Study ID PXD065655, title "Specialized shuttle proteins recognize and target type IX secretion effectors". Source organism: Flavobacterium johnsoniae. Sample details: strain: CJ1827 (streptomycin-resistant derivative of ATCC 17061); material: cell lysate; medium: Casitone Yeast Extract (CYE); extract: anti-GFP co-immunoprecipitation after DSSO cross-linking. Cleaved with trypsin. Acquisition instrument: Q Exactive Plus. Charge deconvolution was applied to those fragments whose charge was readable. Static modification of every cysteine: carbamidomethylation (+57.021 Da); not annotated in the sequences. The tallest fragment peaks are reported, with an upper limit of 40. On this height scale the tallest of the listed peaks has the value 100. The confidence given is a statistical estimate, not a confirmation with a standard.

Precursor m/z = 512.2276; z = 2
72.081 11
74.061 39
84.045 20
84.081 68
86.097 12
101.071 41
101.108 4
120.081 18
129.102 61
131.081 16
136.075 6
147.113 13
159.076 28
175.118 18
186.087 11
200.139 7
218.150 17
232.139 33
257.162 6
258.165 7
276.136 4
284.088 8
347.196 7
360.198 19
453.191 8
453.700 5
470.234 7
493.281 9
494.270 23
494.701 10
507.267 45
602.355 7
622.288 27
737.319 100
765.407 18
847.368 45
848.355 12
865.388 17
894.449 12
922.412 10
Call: TGQN(deam)DFQGR
Estimated confidence: almost certain
Close rivals: n/a
Mods: deamidation on N4
Chemical formula: C41H62N14O17
Precursor mass error: -1.1 ppm
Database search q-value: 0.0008
Residues the ladder does not order: T1-G2
Fragment annotation: a1 (74.061); Q-NH3 immonium (84.045); Q immonium (101.071); F immonium (120.081); a2 (131.081); b2 (159.076); y1 (175.118); int GQ (186.087); y2 (232.139); int FQ (276.136); y3 (360.198); y8-NH3²⁺ (453.191); y4 (507.267); y5 (622.288); y6 (737.319); y7-H2O (847.368); y7-NH3 (848.355); y7 (865.388)